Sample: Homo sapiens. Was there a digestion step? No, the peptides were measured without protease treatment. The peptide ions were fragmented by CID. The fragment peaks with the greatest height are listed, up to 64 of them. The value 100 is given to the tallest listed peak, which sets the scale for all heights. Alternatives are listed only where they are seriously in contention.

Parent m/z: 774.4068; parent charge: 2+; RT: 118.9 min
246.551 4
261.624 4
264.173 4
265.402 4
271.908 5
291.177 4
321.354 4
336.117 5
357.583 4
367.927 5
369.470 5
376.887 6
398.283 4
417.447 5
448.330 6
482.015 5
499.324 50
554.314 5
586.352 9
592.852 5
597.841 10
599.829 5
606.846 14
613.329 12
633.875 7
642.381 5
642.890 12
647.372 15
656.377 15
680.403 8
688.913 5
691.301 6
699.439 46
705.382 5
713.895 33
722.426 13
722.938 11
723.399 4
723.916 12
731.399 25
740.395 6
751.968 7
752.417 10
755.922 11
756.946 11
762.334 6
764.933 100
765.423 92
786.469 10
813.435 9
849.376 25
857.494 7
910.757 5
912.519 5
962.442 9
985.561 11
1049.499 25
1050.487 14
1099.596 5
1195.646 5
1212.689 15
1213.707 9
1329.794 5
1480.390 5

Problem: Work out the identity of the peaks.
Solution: 336.117 = y3, 691.301 = y6, 762.334 = y7, 849.376 = y8, 962.442 = y9, 1049.499 = y10, 499.324 = b5, 586.352 = b6, 699.439 = b7, 786.469 = b8, 857.494 = b9, 985.561 = b10, 1099.596 = b11, 1212.689 = b12, 606.846 = b12++, 656.377 = b13++, 713.895 = b14++, 1195.646 = b12-NH3, 597.841 = b12-H2O++, 647.372 = b13-H2O++, 705.382 = b14-NH3++

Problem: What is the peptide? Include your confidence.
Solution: TGKLVSLSAQNLVDC
Estimated confidence: 0.99

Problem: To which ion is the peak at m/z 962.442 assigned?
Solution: The ion y9 accounts for m/z 962.442: the last 9 residues (LSAQNLVDC), charge 1+.